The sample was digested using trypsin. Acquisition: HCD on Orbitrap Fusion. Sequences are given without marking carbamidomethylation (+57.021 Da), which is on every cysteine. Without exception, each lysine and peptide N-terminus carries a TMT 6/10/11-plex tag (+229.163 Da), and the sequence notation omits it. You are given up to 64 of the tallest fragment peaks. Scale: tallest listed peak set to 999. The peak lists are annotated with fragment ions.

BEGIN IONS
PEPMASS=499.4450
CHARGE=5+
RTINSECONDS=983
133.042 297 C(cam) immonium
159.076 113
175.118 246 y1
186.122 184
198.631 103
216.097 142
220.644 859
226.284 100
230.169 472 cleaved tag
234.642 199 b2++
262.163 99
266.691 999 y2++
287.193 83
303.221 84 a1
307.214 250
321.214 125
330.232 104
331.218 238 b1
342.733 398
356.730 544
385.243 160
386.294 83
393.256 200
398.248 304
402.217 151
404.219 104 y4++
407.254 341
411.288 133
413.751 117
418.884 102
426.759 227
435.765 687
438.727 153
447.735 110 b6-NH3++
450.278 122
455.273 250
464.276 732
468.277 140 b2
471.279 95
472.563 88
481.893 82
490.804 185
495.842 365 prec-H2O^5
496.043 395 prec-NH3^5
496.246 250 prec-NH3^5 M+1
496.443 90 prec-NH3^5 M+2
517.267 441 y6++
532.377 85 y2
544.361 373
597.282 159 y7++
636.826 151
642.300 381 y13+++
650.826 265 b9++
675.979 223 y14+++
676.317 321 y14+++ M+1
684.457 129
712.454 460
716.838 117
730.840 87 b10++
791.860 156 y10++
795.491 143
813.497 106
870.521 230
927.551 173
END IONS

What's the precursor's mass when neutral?
A neutral mass of 2492.189 Da follows from (m/z − 1.00728) × 5.

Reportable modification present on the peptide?
No.

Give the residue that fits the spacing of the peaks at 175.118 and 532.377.
The gap is 357.259, which matches lysine (K) with a TMT 6/10/11-plex tag, residue mass 357.258.

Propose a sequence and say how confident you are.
{"THTGERPYECPECDKR": "very strong"}

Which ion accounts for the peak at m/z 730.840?
mz=730.840; ion=b10++; description=the first 10 residues (THTGERPYEC), charge 2+

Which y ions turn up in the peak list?
y1, y2, y4, y6, y7, y10, y13 and y14.

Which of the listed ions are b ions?
b1, b2, b9 and b10.

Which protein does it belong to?
Zinc finger protein 771 (ZNF771, Q7L3S4), residues 112 to 127.